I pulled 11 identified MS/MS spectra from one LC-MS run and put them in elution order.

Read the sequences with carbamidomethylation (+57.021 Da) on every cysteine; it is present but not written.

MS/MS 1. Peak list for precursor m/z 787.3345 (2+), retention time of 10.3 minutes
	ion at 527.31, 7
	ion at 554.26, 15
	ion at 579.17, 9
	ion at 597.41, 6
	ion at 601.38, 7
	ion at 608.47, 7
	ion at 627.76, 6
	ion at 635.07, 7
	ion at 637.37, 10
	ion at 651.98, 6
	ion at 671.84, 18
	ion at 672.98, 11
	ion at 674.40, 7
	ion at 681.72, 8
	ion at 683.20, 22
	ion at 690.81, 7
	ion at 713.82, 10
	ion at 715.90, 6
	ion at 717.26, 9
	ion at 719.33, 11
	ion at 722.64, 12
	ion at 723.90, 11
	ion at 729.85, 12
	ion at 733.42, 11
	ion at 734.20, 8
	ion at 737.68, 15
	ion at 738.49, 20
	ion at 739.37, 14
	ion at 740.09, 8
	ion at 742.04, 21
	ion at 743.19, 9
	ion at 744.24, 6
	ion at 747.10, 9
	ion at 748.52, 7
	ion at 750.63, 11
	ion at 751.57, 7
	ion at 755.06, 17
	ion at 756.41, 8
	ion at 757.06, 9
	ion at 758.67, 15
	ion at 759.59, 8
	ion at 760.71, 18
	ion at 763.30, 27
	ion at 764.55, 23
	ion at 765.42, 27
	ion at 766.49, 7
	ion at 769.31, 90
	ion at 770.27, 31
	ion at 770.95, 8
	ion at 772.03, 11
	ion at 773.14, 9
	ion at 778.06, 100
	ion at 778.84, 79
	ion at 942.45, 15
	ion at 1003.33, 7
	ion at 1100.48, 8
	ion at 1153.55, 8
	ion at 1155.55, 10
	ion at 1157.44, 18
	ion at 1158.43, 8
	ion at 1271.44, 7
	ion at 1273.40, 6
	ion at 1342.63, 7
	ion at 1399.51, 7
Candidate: ACANGGTCVEGGGAHR
Confidence: 99%
Alternative assignments: none
Bonds covered: 8 of 15; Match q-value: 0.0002; Order not fixed by the main ion series: A1-C2, G6-T7, C8-V9, G11-H15
Fragment assignments:
y_6	554.26
y_12++	579.17
y_14++	671.84
y_7	683.20
y_8-NH3	765.42
y_8-NH3 iso1	766.49
precursor-H2O++	778.06
y_9	942.45
b_10-NH3	1003.33
y_11	1100.48
y_12	1157.44
y_12 iso1	1158.43
y_13	1271.44
y_14	1342.63
b_15	1399.51

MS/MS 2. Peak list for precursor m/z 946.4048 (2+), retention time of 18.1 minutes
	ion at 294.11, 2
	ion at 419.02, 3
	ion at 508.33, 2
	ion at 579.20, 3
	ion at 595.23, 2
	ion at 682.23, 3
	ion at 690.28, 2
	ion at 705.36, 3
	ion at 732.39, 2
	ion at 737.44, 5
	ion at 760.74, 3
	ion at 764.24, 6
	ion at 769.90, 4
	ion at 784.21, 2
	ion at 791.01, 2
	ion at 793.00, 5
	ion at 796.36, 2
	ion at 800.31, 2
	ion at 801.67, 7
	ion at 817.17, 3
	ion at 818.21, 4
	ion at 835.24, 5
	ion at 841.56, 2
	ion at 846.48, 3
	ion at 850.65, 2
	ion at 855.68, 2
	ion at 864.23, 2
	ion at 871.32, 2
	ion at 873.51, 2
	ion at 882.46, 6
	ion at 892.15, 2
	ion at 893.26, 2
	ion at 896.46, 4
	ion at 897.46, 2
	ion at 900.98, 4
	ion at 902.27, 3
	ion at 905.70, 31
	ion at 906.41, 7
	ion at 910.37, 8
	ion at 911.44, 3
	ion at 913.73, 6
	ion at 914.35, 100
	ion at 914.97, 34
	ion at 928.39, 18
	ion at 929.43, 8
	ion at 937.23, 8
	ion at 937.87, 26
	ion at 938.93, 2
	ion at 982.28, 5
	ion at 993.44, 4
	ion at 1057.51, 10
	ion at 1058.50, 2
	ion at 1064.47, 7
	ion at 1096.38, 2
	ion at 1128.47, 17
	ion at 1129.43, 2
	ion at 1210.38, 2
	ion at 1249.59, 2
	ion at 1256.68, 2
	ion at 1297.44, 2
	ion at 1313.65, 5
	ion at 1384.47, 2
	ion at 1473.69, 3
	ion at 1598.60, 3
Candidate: CEECGKAFNNSSTLM[+15.9949]K
Confidence: 99%
Alternative assignments: none
Bonds covered: 10 of 15; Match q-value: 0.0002; Order not fixed by the main ion series: C1-E3, G5-K6, T13-L14, M15-K16
Fragment assignments:
y_2	294.11
b_3	419.02
y_4	508.33
b_4	579.20
y_5	595.23
y_6	682.23
y_13++	737.44
b_6	764.24
y_7	796.36
b_7-H2O	817.17
b_7-NH3	818.21
b_7	835.24
y_8-NH3	893.26
y_8	910.37
y_8 iso1	911.44
b_8	982.28
y_9	1057.51
y_9 iso1	1058.50
b_9	1096.38
y_10	1128.47
y_10 iso1	1129.43
b_10	1210.38
b_11	1297.44
y_12	1313.65
b_12	1384.47
y_13	1473.69
b_14	1598.60

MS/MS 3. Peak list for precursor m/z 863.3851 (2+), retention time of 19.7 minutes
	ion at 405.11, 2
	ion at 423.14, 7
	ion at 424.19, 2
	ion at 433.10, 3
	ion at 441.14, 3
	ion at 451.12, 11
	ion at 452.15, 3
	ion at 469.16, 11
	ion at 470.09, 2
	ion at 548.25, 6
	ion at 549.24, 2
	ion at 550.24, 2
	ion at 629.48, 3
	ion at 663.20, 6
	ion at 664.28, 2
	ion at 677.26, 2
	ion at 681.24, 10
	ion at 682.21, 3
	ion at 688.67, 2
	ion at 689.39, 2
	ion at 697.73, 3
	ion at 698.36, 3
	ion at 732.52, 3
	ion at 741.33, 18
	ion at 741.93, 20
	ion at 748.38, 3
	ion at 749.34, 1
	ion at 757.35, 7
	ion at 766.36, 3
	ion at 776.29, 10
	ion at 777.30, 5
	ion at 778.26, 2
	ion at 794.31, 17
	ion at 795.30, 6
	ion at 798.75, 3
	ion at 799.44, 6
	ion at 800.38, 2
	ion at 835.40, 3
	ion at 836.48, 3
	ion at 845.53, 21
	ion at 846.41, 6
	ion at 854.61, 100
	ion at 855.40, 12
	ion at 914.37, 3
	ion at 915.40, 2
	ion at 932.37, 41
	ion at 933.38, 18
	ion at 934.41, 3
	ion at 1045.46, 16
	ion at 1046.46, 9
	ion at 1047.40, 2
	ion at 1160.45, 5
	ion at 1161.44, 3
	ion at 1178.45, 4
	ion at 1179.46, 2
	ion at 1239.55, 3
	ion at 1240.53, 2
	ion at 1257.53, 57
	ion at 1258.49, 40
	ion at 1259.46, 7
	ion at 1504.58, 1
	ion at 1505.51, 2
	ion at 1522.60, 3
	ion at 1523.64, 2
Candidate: EDSHPDLPGTEGGTEGK
Confidence: 99%
Alternative assignments: none
Bonds covered: 9 of 16; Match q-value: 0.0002; Order not fixed by the main ion series: S3-H4, P5-D6, G9-T10, G12-E15, G16-K17
Fragment assignments:
a_4	441.14
b_4-H2O	451.12
b_4	469.16
b_4 iso1	470.09
y_13++	629.48
b_6-H2O	663.20
b_6-H2O iso1	664.28
y_7	677.26
b_6	681.24
b_6 iso1	682.21
y_15++	741.33
a_7	766.36
b_7-H2O	776.29
b_7	794.31
b_7 iso1	795.30
y_16++	798.75
y_9	835.40
precursor-H2O++	854.61
y_10-H2O	914.37
y_10	932.37
y_10 iso1	933.38
y_11	1045.46
y_11 iso1	1046.46
b_11	1178.45
b_11 iso1	1179.46
y_13-H2O	1239.55
y_13	1257.53
y_13 iso1	1258.49
b_15-H2O	1504.58
b_15	1522.60
b_15 iso1	1523.64

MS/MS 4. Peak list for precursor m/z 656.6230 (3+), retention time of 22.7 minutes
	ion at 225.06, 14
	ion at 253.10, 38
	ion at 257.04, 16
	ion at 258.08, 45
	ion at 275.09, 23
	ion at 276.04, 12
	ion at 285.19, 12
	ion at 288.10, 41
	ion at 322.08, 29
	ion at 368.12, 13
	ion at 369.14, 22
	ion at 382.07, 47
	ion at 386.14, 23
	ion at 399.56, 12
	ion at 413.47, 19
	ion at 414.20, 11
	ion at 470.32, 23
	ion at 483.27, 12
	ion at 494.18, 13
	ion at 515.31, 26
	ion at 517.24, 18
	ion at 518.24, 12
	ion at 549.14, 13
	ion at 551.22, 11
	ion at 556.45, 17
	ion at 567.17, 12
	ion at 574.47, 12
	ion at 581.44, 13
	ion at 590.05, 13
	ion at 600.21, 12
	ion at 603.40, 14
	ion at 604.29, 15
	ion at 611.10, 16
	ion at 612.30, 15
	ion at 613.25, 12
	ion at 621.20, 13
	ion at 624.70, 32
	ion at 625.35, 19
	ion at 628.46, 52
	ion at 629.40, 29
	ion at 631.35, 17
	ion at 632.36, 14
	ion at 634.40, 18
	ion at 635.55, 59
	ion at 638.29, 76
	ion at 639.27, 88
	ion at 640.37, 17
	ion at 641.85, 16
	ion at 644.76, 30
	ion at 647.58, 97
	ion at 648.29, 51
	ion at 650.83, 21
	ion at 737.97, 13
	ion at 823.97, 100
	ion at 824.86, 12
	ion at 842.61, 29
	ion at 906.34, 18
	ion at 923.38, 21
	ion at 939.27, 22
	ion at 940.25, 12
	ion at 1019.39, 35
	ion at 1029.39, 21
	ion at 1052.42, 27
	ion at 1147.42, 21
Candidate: HFDEHCLPSTIHGDM[+15.9949]R
Confidence: 99%
Alternative assignments: none
Bonds covered: 6 of 15; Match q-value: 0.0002; Order not fixed by the main ion series: D3-L7, P8-I11, G13-D14, M15-R16
Fragment assignments:
a_2	257.04
b_2	285.19
y_2	322.08
b_7++	470.32
y_4	494.18
y_9++	515.31
y_15+++	611.10
y_5	631.35
b_5-H2O	648.29
precursor-H2O+++	650.83
b_12++	737.97
b_14++	823.97
y_14++	842.61
b_7	939.27
b_7 iso1	940.25
y_9	1029.39

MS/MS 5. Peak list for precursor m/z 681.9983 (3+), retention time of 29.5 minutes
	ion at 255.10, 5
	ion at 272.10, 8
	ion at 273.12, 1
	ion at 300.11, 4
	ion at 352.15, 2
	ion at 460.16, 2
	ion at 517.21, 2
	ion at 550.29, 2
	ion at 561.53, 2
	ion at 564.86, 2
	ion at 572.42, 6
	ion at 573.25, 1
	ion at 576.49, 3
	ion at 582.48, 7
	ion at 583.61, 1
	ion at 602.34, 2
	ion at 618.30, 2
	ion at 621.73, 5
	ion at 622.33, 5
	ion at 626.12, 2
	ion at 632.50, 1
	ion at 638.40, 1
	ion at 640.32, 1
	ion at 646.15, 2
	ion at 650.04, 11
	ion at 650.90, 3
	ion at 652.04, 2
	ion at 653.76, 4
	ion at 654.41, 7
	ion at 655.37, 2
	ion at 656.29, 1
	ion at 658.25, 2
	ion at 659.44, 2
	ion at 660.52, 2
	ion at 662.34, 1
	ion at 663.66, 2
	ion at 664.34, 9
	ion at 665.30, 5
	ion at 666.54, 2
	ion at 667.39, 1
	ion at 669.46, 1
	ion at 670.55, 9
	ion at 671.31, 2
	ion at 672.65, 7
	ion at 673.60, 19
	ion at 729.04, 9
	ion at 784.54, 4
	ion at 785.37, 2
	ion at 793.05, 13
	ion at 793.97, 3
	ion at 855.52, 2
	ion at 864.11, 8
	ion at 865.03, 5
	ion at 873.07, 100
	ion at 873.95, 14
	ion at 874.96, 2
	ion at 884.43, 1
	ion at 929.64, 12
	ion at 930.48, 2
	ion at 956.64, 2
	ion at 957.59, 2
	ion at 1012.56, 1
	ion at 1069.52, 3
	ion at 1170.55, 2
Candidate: WICQTIVSTNQYTHHR
Confidence: 90%
Alternative assignments: none
Bonds covered: 7 of 15; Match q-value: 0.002; Order not fixed by the main ion series: T5-I6, S8-N10, Q11-R16
Fragment assignments:
a_2	272.10
b_2	300.11
b_3	460.16
y_9++	572.42
y_14+++	582.48
b_10++	602.34
y_10++	621.73
y_12++	729.04
y_13++	793.05
y_14++	873.07
y_15++	929.64

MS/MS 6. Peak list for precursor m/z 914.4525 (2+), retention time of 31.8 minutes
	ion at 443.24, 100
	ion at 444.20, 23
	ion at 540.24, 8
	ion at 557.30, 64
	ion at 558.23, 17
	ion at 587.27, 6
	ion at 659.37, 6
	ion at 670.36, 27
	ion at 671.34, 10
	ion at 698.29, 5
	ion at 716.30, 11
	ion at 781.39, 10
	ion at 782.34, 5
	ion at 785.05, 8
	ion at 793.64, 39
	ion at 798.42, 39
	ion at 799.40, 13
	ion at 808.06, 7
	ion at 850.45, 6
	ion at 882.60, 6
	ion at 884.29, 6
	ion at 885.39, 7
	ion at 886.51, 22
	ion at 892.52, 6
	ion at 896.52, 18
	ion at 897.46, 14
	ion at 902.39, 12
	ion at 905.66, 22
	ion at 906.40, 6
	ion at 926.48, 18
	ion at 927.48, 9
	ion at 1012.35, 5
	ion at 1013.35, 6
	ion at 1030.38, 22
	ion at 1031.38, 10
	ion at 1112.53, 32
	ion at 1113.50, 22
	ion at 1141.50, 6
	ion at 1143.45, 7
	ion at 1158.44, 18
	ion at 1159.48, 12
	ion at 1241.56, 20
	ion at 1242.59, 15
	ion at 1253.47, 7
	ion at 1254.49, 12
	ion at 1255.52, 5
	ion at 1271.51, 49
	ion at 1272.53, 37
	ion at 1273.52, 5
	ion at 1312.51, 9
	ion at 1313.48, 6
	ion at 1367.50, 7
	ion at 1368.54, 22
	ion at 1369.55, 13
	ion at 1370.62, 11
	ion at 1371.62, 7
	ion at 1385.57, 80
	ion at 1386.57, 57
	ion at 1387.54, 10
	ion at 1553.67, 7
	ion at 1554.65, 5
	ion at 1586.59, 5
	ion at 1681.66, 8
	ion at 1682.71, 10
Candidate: IESQEEWQQLNPAQK
Confidence: 90%
Alternative assignments: none
Bonds covered: 11 of 14; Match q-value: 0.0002; Order not fixed by the main ion series: I1-E2, S3-Q4, P12-A13
Fragment assignments:
y_4	443.24
y_4 iso1	444.20
y_5-NH3	540.24
y_5	557.30
y_5 iso1	558.23
b_5	587.27
y_6	670.36
y_6 iso1	671.34
b_6-H2O	698.29
b_6	716.30
y_7-NH3	781.39
y_7-NH3 iso1	782.34
y_13++	793.64
y_7	798.42
y_7 iso1	799.40
b_7-H2O	884.29
b_7-NH3	885.39
b_7	902.39
precursor-H2O++	905.66
y_8	926.48
y_8 iso1	927.48
b_8-H2O	1012.35
b_8-NH3	1013.35
b_8	1030.38
b_8 iso1	1031.38
y_9	1112.53
y_9 iso1	1113.50
b_9-NH3	1141.50
b_9	1158.44
b_9 iso1	1159.48
y_10	1241.56
y_10 iso1	1242.59
b_10-H2O	1253.47
b_10-NH3	1254.49
b_10-NH3 iso1	1255.52
b_10	1271.51
b_10 iso1	1272.53
b_11-H2O	1367.50
b_11-NH3	1368.54
b_11-NH3 iso1	1369.55
y_11	1370.62
y_11 iso1	1371.62
b_11	1385.57
b_11 iso1	1386.57
b_13	1553.67
b_13 iso1	1554.65
b_14	1681.66
b_14 iso1	1682.71

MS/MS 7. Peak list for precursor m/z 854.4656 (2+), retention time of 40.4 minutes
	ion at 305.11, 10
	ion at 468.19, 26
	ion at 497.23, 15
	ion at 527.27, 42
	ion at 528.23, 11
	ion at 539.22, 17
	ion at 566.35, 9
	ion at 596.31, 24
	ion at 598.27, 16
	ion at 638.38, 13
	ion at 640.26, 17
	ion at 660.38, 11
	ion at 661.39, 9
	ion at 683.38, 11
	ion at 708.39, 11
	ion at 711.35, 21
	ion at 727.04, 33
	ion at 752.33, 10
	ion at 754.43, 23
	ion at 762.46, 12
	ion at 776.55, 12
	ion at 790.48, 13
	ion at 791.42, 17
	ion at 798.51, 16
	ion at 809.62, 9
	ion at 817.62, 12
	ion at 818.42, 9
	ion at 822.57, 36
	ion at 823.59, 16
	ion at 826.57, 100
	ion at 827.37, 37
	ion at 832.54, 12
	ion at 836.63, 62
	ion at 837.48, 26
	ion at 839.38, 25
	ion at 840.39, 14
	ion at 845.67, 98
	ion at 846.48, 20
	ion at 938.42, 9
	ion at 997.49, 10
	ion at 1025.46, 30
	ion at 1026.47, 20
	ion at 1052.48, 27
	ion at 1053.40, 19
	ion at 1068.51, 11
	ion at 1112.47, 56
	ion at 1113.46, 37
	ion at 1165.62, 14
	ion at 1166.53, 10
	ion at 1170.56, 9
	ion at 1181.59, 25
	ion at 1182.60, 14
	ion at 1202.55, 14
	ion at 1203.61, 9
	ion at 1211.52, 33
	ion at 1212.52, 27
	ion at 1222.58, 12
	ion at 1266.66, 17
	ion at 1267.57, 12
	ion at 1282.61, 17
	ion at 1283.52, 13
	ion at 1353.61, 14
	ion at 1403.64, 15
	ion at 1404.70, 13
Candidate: GVVVSTINFSTNVTAAK
Confidence: 90%
Alternative assignments: IAQLAVSWQATAYASK - 5%
More than one sequence is compatible with the scan.
Bonds covered: 8 of 16; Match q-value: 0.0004; Order not fixed by the main ion series: G1-V2, S10-K17
Fragment assignments, assuming the first:
y_10++	527.27
b_7-H2O	638.38
y_14++	727.04
b_8-H2O	752.33
y_15++	776.55
y_8	791.42
precursor-H2O++	845.67
y_9	938.42
y_10	1052.48
y_10 iso1	1053.40
y_11	1165.62
y_11 iso1	1166.53
b_12-NH3	1202.55
b_12-NH3 iso1	1203.61
y_12	1266.66
y_12 iso1	1267.57
y_13	1353.61

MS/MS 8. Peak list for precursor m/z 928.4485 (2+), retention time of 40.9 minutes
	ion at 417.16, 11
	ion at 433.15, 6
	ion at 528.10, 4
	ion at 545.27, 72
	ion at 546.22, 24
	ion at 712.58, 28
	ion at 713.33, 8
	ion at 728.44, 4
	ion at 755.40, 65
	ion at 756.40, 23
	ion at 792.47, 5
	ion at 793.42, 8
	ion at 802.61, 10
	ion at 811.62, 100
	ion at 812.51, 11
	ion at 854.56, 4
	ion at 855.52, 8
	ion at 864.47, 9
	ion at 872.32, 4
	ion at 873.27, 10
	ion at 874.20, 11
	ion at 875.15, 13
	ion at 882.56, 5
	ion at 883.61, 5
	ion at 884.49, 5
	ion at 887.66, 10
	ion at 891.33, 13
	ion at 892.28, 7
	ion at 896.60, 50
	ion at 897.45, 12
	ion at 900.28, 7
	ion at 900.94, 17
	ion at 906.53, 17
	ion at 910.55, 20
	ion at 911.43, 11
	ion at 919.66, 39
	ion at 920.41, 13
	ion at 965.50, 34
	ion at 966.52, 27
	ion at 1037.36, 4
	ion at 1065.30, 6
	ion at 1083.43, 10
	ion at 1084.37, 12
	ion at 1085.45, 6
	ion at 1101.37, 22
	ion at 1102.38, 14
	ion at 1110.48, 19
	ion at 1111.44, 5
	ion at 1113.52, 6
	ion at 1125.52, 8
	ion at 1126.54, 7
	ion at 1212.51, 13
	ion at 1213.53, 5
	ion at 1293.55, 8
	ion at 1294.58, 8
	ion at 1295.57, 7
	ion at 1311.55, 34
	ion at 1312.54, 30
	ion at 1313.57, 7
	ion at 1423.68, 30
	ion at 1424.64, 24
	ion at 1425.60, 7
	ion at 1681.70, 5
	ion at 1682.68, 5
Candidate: M[+15.9949]SPTPNSCPLPLPLCR
Confidence: 99%
Alternative assignments: none
Bonds covered: 8 of 15; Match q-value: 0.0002; Order not fixed by the main ion series: M1-S2, P3-T4, P5-N6, P9-L10, P11-L12, P13-C15
Fragment assignments:
b_4	433.15
y_4	545.27
y_4 iso1	546.22
y_12++	712.58
y_6	755.40
y_6 iso1	756.40
y_14-H2O++	802.61
y_14++	811.62
b_8-H2O	873.27
b_8-NH3	874.20
b_8	891.33
b_8 iso1	892.28
precursor-H2O++	919.66
precursor-NH3++	920.41
y_8	965.50
b_10-H2O	1083.43
b_10-NH3	1084.37
b_10-NH3 iso1	1085.45
b_10	1101.37
b_10 iso1	1102.38
y_9	1125.52
y_9 iso1	1126.54
y_10	1212.51
y_10 iso1	1213.53
b_12-H2O	1293.55
b_12-NH3	1294.58
b_12-NH3 iso1	1295.57
b_12	1311.55
b_12 iso1	1312.54
y_12	1423.68
y_12 iso1	1424.64
b_15	1681.70
b_15 iso1	1682.68

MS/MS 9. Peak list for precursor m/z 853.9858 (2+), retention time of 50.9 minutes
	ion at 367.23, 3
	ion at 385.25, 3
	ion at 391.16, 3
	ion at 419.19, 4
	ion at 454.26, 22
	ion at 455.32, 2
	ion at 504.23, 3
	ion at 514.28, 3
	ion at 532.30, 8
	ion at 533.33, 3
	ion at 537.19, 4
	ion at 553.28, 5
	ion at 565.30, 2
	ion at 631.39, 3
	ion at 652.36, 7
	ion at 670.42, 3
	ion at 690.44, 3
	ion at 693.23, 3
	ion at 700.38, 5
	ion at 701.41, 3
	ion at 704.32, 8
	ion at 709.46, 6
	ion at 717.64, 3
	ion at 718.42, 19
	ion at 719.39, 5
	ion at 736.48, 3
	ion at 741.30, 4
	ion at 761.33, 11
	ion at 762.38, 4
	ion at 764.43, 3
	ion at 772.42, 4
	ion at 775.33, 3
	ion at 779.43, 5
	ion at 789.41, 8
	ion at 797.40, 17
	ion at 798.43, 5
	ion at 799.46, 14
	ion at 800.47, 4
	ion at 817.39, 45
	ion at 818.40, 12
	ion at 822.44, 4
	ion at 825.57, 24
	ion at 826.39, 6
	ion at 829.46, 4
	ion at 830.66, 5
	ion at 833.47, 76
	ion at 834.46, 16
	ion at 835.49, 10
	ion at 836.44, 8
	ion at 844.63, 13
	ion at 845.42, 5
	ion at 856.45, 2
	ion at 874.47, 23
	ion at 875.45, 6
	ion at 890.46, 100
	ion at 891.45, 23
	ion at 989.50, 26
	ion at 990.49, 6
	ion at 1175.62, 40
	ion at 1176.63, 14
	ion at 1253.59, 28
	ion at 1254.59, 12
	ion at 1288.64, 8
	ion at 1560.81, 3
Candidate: FSALIWVGPPGQPPLK
Confidence: 99%
Alternative assignments: none
Bonds covered: 8 of 15; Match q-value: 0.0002; Order not fixed by the main ion series: F1-L4, P10-Q12, P13-L15
Fragment assignments:
a_4	391.16
b_4	419.19
y_4	454.26
y_4 iso1	455.32
a_5	504.23
b_5-H2O	514.28
b_5	532.30
b_5 iso1	533.33
y_5-NH3	565.30
a_6	690.44
b_6-H2O	700.38
b_6 or y_7-H2O	718.42
y_7	736.48
a_7	789.41
b_7-H2O	799.46
b_7-H2O iso1	800.47
b_7	817.39
b_7 iso1	818.40
y_8	833.47
y_8 iso1	834.46
b_8-H2O	856.45
b_8	874.47
b_8 iso1	875.45
y_9	890.46
y_9 iso1	891.45
y_10	989.50
y_10 iso1	990.49
y_11	1175.62
y_11 iso1	1176.63
b_12	1253.59
b_12 iso1	1254.59
y_12	1288.64
b_15	1560.81

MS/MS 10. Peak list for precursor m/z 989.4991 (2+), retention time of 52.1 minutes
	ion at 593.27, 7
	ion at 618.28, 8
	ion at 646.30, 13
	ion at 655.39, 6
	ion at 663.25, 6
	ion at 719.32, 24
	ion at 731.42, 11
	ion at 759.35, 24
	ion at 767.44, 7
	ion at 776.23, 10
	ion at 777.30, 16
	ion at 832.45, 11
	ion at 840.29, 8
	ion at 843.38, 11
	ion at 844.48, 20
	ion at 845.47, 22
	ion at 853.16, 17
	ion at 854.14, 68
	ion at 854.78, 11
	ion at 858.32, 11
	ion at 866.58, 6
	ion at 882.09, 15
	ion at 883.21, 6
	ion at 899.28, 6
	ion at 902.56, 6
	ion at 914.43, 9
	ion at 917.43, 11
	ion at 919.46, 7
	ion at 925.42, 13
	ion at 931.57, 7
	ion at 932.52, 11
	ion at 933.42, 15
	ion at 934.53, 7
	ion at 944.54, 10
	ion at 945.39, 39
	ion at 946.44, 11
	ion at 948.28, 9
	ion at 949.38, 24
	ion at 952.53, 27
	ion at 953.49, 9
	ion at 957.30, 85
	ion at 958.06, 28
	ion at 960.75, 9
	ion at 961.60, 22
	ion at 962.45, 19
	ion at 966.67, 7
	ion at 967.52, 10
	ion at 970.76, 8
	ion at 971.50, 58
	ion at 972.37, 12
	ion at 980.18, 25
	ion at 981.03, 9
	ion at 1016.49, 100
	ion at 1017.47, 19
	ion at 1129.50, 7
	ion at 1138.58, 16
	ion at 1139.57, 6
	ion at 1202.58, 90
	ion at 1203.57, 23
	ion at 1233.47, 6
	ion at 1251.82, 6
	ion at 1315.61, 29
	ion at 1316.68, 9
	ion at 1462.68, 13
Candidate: LCGNAFIWPSLFHM[+15.9949]LR
Confidence: 99%
Alternative assignments: none
Bonds covered: 9 of 15; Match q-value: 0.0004; Order not fixed by the main ion series: L1-C2, G3-N4, F12-R16
Fragment assignments:
b_6-NH3	646.30
b_6	663.25
y_5	719.32
b_7-NH3	759.35
y_12++	767.44
b_7	776.23
y_6	832.45
y_14++	853.16
y_7	919.46
b_8-NH3	945.39
b_8-NH3 iso1	946.44
y_8	1016.49
y_8 iso1	1017.47
b_10-NH3	1129.50
y_9	1202.58
y_9 iso1	1203.57
y_10	1315.61
y_10 iso1	1316.68
y_11	1462.68

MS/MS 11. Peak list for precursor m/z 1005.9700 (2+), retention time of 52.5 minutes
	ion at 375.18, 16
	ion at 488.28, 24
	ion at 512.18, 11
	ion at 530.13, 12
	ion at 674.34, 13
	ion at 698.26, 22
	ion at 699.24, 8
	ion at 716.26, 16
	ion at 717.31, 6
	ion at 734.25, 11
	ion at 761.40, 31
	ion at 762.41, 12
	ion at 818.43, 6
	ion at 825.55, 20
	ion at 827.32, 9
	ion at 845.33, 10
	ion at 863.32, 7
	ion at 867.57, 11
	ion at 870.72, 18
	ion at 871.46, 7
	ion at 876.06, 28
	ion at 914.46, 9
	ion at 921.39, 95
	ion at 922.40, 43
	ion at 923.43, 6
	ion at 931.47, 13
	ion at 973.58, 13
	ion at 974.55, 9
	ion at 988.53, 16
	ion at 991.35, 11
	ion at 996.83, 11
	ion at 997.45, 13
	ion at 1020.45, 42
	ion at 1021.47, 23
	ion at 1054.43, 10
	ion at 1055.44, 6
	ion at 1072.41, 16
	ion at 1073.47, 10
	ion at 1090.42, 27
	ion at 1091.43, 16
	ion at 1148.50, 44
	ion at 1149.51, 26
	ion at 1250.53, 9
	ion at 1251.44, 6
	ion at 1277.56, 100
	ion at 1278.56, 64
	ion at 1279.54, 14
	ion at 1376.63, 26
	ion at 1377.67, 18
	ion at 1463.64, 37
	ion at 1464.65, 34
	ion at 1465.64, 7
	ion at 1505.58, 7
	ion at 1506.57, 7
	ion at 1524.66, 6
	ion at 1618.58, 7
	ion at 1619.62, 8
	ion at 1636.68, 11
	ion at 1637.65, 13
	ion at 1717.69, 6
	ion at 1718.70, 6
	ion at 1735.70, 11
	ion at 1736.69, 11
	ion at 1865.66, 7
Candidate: METWSVEQVCSWLVEK
Confidence: 99%
Alternative assignments: none
Bonds covered: 13 of 15; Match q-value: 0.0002; Order not fixed by the main ion series: M1-E2, E15-K16
Fragment assignments:
y_3	375.18
y_4	488.28
b_4-H2O	530.13
y_5	674.34
b_6-H2O	716.26
b_6-H2O iso1	717.31
b_6	734.25
y_6	761.40
y_6 iso1	762.41
y_13++	825.55
b_7-H2O	845.33
b_7	863.32
y_14++	876.06
y_7	921.39
y_7 iso1	922.40
y_15-H2O++	931.47
b_8	991.35
precursor-H2O++	996.83
y_8	1020.45
y_8 iso1	1021.47
b_9-H2O	1072.41
b_9-H2O iso1	1073.47
b_9	1090.42
b_9 iso1	1091.43
y_9	1148.50
y_9 iso1	1149.51
b_10	1250.53
b_10 iso1	1251.44
y_10	1277.56
y_10 iso1	1278.56
y_11	1376.63
y_11 iso1	1377.67
y_12	1463.64
y_12 iso1	1464.65
b_12-H2O	1505.58
b_12-NH3	1506.57
b_13-H2O	1618.58
b_13	1636.68
b_13 iso1	1637.65
b_14-H2O	1717.69
b_14	1735.70
b_14 iso1	1736.69

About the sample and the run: Conditions of this sample: run type: standard; material: synthetic tryptic peptide pool. Fragmentation: CID; instrument: Orbitrap Fusion ETD. Expect fragment mass errors of up to 0.5 m/z. The peptides are synthetic standards.